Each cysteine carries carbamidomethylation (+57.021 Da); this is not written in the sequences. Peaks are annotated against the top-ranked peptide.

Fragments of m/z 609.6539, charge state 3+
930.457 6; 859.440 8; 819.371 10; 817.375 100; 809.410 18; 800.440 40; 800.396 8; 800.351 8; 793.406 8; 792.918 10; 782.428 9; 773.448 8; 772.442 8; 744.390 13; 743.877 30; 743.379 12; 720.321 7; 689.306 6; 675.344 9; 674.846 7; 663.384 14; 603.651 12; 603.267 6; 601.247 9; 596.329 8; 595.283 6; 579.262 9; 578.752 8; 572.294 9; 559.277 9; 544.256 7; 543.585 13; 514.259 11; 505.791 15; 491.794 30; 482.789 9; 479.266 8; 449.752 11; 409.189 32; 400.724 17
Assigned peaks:
y_6: 817.38
b_7: 800.44
y_6++: 409.19
b_7++: 400.72
b_9++: 505.79
b_6: 663.38
y_12++: 743.38
p-H2O+++: 603.65
y_8++: 514.26
y_13++: 792.92
y_11++ 13C: 675.34
b_7-H2O: 782.43
b_4: 479.27
y_6-NH3: 800.35
a_7: 772.44
y_11++: 674.85
y_5: 720.32
y_7: 930.46
Call: ELVHLAHPLPCTFHR (0.99)
Chemical formula: C83H127N25O20S
Calculated monoisotopic mass: 1825.9410 Da
Matched intensity: 57%
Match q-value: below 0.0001

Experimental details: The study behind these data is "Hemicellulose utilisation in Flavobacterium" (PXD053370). The specimen is from Flavobacterium sp. F52. Sample conditions: strain: DSM2064 (UW101); material: whole cells; medium: minimal A medium with glucose. Enzyme used for proteolysis: trypsin. Mass spectrometer: Orbitrap Fusion.